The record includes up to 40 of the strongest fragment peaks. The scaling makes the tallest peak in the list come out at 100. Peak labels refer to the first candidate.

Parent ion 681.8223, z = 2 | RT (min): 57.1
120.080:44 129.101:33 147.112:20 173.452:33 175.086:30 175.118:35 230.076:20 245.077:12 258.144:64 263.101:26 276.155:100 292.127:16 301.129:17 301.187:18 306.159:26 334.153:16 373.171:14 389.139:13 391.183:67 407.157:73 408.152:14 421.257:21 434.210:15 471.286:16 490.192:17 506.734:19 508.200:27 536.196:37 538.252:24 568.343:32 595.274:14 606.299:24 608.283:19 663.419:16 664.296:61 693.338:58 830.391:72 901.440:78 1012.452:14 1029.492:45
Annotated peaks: 175.118 [y1 +R] | 606.299 [y5] | 693.338 [y6 +S] | 830.391 [y7 +H] | 901.440 [y8 +A] | 1029.492 [y9 +Q] | 608.283 [y10++ +W] | 334.153 [b2 +FW] | 1012.452 [y9-NH3] | 506.734 [y9-NH3++] | 306.159 [a2] | 258.144 [internal SGI] | 120.080 [immonium F]
Sequence: FWQAHSGIC(cam)TR
ID confidence: secure, 99%
Next best: n/a
Precursor mass error: +0.1 ppm
Protein: Target of rapamycin complex subunit LST8 (MLST8, Q9BVC4)
Position in protein: 26-36
Taxon: Homo sapiens
Precursor neutral mass: 1361.630 Da
Stretches of unproven order: G7-T10

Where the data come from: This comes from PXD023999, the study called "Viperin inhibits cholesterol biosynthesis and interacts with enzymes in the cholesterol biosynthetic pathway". The specimen is from Homo sapiens. The sample: strain: HEK293T; material: cells; genotype: 3x-FLAG-viperin overexpression; treatment: anti-FLAG pull-down; extract: anti-FLAG immunoprecipitation. Proteolysis was carried out with trypsin. How were the spectra acquired? On Orbitrap Fusion, using HCD.